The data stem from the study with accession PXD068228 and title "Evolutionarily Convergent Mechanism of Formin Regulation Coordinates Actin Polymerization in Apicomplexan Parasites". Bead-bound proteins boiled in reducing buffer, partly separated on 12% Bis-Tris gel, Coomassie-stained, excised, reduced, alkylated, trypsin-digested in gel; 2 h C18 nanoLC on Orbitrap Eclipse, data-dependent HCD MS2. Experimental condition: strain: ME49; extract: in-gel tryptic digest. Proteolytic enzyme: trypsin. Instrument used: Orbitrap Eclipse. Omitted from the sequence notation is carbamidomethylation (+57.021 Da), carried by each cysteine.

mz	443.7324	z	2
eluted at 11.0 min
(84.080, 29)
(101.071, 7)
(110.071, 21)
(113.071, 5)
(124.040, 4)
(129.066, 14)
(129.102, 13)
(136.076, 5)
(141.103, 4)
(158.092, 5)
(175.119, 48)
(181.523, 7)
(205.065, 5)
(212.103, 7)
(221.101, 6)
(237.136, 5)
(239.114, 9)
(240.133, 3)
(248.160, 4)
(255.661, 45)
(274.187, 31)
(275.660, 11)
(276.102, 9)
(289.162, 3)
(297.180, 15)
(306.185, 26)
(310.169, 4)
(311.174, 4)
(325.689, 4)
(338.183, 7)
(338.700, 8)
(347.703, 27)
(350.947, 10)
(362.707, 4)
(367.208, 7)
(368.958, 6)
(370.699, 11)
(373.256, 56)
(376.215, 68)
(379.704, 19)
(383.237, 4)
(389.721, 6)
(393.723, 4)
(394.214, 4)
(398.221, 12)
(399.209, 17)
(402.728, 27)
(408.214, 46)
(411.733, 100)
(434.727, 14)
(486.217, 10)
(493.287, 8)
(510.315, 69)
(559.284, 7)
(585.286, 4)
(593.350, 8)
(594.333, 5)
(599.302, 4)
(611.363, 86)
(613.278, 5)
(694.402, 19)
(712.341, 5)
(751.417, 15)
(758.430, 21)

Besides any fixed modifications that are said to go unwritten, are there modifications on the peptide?
Yes, this peptide carries oxidation on M3.

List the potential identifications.
AGM(ox)THVVR, probability 99%

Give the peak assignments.
101.071 -> a2, 110.071 -> Imm-H, 129.066 -> b2, 158.092 -> y1-NH3, 175.119 -> y1, 205.065 -> internal-GM(ox), 212.103 -> b3-CH4SO, 221.101 -> internal-TH-H2O, 237.136 -> internal-HV, 239.114 -> internal-TH, 255.661 -> y4²⁺, 274.187 -> y2, 276.102 -> b3, 297.180 -> y5-H2O²⁺, 306.185 -> y5²⁺, 338.183 -> internal-THV, 347.703 -> y6-CH4SO²⁺, 370.699 -> y6-H2O²⁺, 373.256 -> y3, 376.215 -> y7-CH4SO²⁺, 379.704 -> y6²⁺, 399.209 -> y7-H2O²⁺, 408.214 -> y7²⁺, 411.733 -> p-CH4SO²⁺, 434.727 -> p-H2O²⁺, 493.287 -> y4-NH3, 510.315 -> y4, 585.286 -> a6, 593.350 -> y5-H2O, 594.333 -> y5-NH3, 611.363 -> y5, 613.278 -> b6, 694.402 -> y6-CH4SO, 712.341 -> b7, 751.417 -> y7-CH4SO

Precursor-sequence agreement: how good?
+1.3 ppm, based on a calculated m/z of 443.7318.

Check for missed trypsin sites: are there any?
No site was missed.

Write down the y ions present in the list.
y1, y2, y3, y4, y5, y6 and y7.